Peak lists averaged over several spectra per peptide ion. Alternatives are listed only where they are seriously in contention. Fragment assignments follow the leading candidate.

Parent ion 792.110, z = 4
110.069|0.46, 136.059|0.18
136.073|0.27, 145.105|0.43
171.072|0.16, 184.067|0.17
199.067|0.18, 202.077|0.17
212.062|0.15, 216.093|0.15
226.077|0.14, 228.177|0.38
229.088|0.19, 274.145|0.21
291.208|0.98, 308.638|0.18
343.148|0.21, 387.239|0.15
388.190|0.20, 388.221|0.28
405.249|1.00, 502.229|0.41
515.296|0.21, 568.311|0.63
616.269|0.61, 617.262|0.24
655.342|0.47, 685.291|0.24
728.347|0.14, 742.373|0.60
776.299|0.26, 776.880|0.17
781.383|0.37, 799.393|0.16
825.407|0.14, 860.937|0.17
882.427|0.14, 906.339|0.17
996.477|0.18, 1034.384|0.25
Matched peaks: 291.21 [y1 +K(+144.10)]; 405.25 [y2 +N]; 568.31 [y3 +Y]; 655.34 [y4 +S]; 742.37 [y5 +S]; 274.15 [b1 +(+144.10)-E]; 388.19 [b2 +N]; 502.23 [b3 +N]; 616.27 [b4 +N]; 776.30 [b5 +C(+57.02)]; 1034.38 [b7 +EE]; 387.24 [y2-H2O]; 388.22 [y2-NH3]; 825.41 [y6-CH4SO]; 882.43 [y7-CH4SO]; 996.48 [y8-CH4SO]; 184.07 [int. NS-H2O]; 202.08 [int. NS]; 229.09 [int. NN]; 515.30 [int. QNK(+144.10)]; 136.07 [imm. Y]; 145.11 [cleaved tag]; 617.26 [b4 iso1]
Ranking:
- (+144.10)-ENNNC(+57.02)EENSEQNK(+144.10)QVNGM(+15.99)SSYNK(+144.10): firm, 99%
Monoisotopic mass: 3164.4100 Da
Explained intensity: 70%
Backbone bonds with an ion: 11 of 22
Stretches of unproven order: N8-M18

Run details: Biological source: Plasmodium falciparum. Fragmentation | HCD.